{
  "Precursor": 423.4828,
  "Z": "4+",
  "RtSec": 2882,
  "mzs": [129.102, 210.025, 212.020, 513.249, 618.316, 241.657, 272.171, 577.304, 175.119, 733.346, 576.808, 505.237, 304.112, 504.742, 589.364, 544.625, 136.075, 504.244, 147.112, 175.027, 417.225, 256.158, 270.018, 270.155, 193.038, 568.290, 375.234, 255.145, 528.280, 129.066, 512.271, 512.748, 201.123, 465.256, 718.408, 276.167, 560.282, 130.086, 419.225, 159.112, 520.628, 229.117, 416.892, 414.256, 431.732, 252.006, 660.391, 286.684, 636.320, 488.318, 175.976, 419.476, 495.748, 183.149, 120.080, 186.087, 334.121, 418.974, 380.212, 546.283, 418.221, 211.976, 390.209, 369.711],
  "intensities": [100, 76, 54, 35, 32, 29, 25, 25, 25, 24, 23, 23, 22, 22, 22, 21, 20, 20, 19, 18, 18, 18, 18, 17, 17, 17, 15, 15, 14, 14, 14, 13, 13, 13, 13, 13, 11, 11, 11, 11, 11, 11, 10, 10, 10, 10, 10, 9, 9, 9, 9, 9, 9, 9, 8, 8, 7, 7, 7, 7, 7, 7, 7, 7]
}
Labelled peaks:
y1 +R: 175.12
y4++ +LQR: 286.68
y8++: 528.28
y9++ +P: 576.81
y12+++ +PRE: 512.27
b4++: 270.16
b7++ +PPE: 431.73
b9++ +QE: 560.28
y9-NH3++: 568.29
prec-H2O++++: 418.97
prec-NH3++++: 419.23
prec-NH3++++ M+1: 419.48
Top candidate: RPREPPEQELQRR 90%
Elemental formula: C70H119N27O22
Calculated mass: 1689.9023 Da
Share of listed intensity explained: 15%
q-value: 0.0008
From protein: Retinitis pigmentosa 9 protein (RP9, Q8TA86)
Location: 17-29
Protein's organism: Homo sapiens

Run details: Species in the dataset: Homo sapiens and Mus musculus. Digested with trypsin. Tandem mass spectra were obtained on Q Exactive.